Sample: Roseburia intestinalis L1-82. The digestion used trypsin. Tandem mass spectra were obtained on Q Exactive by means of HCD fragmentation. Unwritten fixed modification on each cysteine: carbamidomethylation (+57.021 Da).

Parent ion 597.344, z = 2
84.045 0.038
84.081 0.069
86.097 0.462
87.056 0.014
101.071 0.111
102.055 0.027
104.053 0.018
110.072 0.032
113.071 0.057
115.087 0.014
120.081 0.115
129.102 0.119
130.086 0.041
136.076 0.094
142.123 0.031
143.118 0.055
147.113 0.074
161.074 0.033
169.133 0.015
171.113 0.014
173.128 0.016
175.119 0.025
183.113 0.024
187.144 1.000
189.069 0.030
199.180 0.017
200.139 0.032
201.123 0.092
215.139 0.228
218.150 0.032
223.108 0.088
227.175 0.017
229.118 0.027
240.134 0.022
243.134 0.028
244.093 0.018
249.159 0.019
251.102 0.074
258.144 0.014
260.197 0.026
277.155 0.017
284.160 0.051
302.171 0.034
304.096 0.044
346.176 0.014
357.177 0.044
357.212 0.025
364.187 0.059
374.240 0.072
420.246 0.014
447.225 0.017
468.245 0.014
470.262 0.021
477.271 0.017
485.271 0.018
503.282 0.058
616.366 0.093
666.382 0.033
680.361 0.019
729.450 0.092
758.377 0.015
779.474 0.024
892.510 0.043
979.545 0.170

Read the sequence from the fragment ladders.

Taking the precursor at m/z 597.344 with its charge of 2+, we get a neutral mass of 1192.673 Da.

y-ion ladder, read starting at the C-terminus, from H2O plus a proton (19.018):
y1 147.113: +128.095 = K
y2 260.197: +113.084 = L/I
y3 374.240: +114.043 = N
y4 503.282: +129.042 = E
y5 616.366: +113.084 = L/I
y6 729.450: +113.084 = L/I
y7 892.510: +163.060 = Y
y8 979.545: +87.035 = S
The last y ion falls 214.14 short of MH+, which corresponds to a gap, perhaps L/I + T

Beginning at a proton (1.007), read the b ions from the N-terminus:
b2 215.139: +214.132 = a gap, perhaps L/I + T
b3 302.171: +87.032 = S

Partial sequence: <214.132>SYLLENLK. Read L as L or I.

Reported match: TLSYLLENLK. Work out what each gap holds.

TL accounts for the 214.132 gap (calc. 214.132).
Its calculated mass is 1192.670 Da, and the precursor gives 1192.673.

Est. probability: 0.99
Assignments:
| m/z | ion |
|---|---|
| 147.113 | y1 |
| 260.197 | y2 |
| 374.240 | y3 |
| 503.282 | y4 |
| 616.366 | y5 |
| 729.450 | y6 |
| 892.510 | y7 |
| 979.545 | y8 |
| 215.139 | b2 |
| 302.171 | b3 |
| 129.102 | y1-H2O |
| 130.086 | y1-NH3 |
| 357.212 | y3-NH3 |
| 485.271 | y4-H2O |
| 284.160 | b3-H2O |
| 447.225 | b4-H2O |
| 187.144 | a2 |
| 173.128 | internal LS-CO |
| 183.113 | internal LS-H2O |
| 199.180 | internal LL-CO |
| 201.123 | internal LS |
| 223.108 | internal SY-CO |
| 227.175 | internal LL |
| 243.134 | internal LE |
| 244.093 | internal EN |
| 249.159 | internal YL-CO |
| 251.102 | internal SY |
| 277.155 | internal YL |
| 346.176 | internal LSY-H2O |
| 357.177 | internal LEN |
| 364.187 | internal LSY |
| 470.262 | internal LLEN |
| 477.271 | internal LSYL |
| 84.045 | imm E-H2O |
| 84.081 | imm K-NH3 |
| 86.097 | imm L/I |
| 87.056 | imm N |
| 102.055 | imm E |
| 136.076 | imm Y |